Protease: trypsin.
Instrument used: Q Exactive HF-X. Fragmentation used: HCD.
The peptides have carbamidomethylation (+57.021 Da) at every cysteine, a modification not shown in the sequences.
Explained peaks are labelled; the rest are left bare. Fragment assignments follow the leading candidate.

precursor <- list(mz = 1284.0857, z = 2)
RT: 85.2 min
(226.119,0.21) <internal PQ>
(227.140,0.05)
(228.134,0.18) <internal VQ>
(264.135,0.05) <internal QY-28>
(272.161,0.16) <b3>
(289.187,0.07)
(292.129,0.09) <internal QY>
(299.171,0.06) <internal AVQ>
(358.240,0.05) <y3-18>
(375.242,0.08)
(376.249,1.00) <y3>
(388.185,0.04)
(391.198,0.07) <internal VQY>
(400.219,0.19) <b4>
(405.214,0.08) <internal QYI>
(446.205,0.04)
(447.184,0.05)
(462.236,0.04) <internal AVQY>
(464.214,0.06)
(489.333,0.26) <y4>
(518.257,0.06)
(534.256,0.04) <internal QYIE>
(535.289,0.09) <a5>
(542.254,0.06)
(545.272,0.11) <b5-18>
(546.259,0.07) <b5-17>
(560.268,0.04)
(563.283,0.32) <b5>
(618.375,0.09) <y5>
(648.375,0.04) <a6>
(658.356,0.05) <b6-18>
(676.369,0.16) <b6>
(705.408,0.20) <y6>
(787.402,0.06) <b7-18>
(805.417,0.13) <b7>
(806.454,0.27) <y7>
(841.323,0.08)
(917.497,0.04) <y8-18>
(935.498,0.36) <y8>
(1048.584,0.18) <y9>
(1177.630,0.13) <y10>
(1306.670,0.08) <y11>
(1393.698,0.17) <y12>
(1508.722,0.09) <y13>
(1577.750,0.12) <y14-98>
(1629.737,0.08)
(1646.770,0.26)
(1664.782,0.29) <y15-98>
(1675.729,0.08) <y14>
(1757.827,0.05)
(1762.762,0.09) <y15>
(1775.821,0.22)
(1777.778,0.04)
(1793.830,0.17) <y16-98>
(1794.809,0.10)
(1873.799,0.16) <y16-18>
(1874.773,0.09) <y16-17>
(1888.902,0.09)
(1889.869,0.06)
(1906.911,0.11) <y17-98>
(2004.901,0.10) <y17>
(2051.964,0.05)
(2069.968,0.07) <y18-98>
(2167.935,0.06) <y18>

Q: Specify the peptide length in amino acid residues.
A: Residue count: 22.

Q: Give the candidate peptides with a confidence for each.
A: TAVQYIESS[Phospho]DSEEIETSELPQK[Label:2H(4)] (fairly confident, 95%)

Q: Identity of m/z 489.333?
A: That peak, m/z 489.333, is y4: the last 4 residues (LPQK), charge 1+.